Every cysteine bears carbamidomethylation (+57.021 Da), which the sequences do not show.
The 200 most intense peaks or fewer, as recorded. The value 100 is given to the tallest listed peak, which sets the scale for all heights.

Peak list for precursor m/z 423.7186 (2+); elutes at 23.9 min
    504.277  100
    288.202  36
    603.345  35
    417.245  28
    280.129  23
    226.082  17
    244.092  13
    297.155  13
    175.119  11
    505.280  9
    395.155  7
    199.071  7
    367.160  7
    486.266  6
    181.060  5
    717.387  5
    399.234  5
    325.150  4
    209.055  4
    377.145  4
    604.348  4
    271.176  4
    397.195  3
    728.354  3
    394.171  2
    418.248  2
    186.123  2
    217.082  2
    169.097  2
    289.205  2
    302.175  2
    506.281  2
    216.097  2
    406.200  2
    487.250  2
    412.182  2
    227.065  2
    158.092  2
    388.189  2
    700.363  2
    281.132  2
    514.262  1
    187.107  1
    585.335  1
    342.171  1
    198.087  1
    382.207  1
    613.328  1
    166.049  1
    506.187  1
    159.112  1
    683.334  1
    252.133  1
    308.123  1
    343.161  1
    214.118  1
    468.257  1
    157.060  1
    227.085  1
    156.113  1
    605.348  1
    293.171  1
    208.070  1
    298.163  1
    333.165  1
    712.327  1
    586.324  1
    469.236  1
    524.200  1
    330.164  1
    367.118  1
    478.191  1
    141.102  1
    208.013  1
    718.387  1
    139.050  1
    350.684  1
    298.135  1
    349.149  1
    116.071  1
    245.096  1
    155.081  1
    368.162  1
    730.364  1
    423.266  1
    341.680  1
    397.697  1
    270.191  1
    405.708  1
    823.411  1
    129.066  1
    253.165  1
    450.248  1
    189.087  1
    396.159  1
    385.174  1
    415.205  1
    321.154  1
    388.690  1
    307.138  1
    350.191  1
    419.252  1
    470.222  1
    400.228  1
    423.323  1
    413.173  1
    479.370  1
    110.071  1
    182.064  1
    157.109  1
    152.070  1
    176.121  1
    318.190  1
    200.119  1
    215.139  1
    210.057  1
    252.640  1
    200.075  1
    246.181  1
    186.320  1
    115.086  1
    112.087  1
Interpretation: ENVSELR
Conf.: 99%
Lower-ranked matches: nothing close
PTMs: none
Elemental formula: C34H59N11O14
Theoretical neutral mass: 845.4243 Da
Cleavages seen: 6 of 6
Source protein: Probable tRNA methyltransferase 9B (TRMT9B, Q9P272)
Taxon: Homo sapiens
Residues the ladder does not order: none
Annotation: [(504.277, "y4+"), (288.202, "y2+"), (603.345, "y5+"), (417.245, "y3+"), (226.082, "b2-H2O+"), (244.092, "b2+"), (175.119, "y1+"), (505.280, "y4+ iso1"), (199.071, "int(SE-H2O)"), (486.266, "y4-H2O+"), (717.387, "y6+"), (399.234, "y3-H2O+"), (325.150, "b3-H2O+"), (604.348, "y5+ iso1"), (271.176, "y2-NH3+"), (418.248, "y3+ iso1"), (186.123, "int(NV-CO)"), (217.082, "int(SE)"), (169.097, "int(VS-H2O)"), (289.205, "y2+ iso1"), (302.175, "y5++"), (506.281, "y4+ iso2"), (216.097, "a2+"), (487.250, "y4-NH3+"), (412.182, "b4-H2O+"), (227.065, "b2-NH3+"), (158.092, "y1-NH3+"), (700.363, "y6-NH3+"), (187.107, "int(VS)"), (585.335, "y5-H2O+"), (159.112, "int(VS-CO)"), (343.161, "b3+"), (214.118, "int(NV)"), (227.085, "b2-H2O+ iso1"), (605.348, "y5+ iso2"), (293.171, "y5-H2O++"), (586.324, "y5-NH3+"), (330.164, "int(SEL)"), (718.387, "y6+ iso1"), (350.684, "y6-NH3++"), (245.096, "b2+ iso1"), (270.191, "y2-H2O+"), (189.087, "int(SE-CO)"), (415.205, "parent-NH3++"), (350.191, "y6-H2O++"), (419.252, "y3+ iso2"), (157.109, "y1-H2O+"), (176.121, "y1+ iso1"), (252.640, "y4++"), (200.075, "int(SE-H2O) iso1"), (112.087, "imm(R-NH3)")]

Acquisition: The sample originates from Homo sapiens. Digestion was done with trypsin. Fragmentation was done with HCD.